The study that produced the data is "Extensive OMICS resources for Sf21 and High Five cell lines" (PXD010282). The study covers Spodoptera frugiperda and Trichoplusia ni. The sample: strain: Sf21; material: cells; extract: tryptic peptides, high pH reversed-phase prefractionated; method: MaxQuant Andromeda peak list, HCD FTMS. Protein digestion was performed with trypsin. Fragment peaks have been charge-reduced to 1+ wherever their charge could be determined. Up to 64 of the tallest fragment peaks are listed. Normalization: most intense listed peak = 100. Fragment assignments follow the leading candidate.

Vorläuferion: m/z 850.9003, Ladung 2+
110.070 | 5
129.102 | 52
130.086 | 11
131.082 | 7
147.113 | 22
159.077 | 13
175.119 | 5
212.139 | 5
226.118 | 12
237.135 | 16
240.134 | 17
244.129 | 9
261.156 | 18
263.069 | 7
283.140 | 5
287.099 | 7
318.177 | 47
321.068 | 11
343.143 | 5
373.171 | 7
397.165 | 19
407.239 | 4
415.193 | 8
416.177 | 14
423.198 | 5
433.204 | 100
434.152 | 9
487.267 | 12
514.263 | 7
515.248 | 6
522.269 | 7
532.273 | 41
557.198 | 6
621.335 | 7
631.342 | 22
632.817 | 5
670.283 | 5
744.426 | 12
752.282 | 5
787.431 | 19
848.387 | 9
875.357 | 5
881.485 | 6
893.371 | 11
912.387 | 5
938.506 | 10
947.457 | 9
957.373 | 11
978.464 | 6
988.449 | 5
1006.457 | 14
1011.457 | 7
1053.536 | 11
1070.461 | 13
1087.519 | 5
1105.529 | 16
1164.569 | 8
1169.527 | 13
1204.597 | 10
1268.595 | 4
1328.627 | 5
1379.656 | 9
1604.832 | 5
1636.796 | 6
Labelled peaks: {"433.204": "y4+", "129.102": "y1-H2O+", "318.177": "y3+", "532.273": "y5+", "147.113": "y1+", "631.342": "y6+", "261.156": "y2+", "240.134": "b3-H2O+", "1105.529": "b11-CH4SO+", "1006.457": "b10-CH4SO+", "416.177": "y4-NH3+", "1169.527": "b11+", "1070.461": "b10+", "159.077": "b2+", "744.426": "y7+", "1053.536": "y10+", "130.086": "y1-NH3+", "893.371": "b9-CH4SO+", "957.373": "b9+", "1204.597": "b12-CH4SO+", "938.506": "y9+", "1379.656": "y13-CH4SO+", "244.129": "y2-NH3+", "415.193": "y4-H2O+", "1164.569": "y11-NH3+", "373.171": "b4+", "263.069": "int(DM(+15.99))", "287.099": "int(N(+0.98)GN)", "131.082": "a2+", "515.248": "y5-NH3+", "881.485": "y8+", "1328.627": "y12+", "110.070": "imm H", "423.198": "int(DGHL)", "407.239": "int(GHLV)", "1268.595": "b12+"}
Possible sequences:
#1 GTVDM(+15.99)QDGHLVVN(+0.98)GNK, very strong
Error: +1.5 ppm
Explained intensity: 72%
Cleavages seen: 12 of 15
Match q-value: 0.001
Protein's organism: Spodoptera frugiperda